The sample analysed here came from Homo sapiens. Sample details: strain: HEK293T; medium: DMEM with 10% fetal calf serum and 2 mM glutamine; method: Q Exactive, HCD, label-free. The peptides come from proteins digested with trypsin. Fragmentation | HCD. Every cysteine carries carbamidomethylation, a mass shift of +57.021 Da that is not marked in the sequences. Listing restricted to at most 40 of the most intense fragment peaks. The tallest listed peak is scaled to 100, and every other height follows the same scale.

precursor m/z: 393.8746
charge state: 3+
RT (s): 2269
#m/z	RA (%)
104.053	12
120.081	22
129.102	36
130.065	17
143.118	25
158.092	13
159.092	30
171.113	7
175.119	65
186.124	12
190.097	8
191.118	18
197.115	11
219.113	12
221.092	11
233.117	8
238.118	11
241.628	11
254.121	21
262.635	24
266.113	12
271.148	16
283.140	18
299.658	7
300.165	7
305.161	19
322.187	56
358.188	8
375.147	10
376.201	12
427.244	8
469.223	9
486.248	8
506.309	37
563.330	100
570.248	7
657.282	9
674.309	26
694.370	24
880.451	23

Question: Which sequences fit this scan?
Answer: NGKWMGIAFR, almost certain

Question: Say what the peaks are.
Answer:
104.053 → imm M
120.081 → imm F
143.118 → GI-28 internal
158.092 → y1-17
159.092 → imm W
171.113 → GI internal
175.119 → y1
186.124 → GK internal
191.118 → AF-28 internal
197.115 → y3^2
219.113 → AF internal
283.140 → b3-17
300.165 → b3
305.161 → y2-17
322.187 → y2
375.147 → WMG internal
376.201 → y3-17
469.223 → b4-17
486.248 → b4
506.309 → y4
563.330 → y5
657.282 → b6-17
674.309 → b6
694.370 → y6
880.451 → y7

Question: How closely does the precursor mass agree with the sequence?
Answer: Against the calculated m/z of 393.8746, the error is +0.1 ppm.

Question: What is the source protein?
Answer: Heterogeneous nuclear ribonucleoprotein U-like protein 1 (HNRNPUL1, Q9BUJ2), residues 348 to 357.

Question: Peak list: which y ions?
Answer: y1, y2, y3, y4, y5, y6 and y7.

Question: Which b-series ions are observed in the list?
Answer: b3, b4 and b6.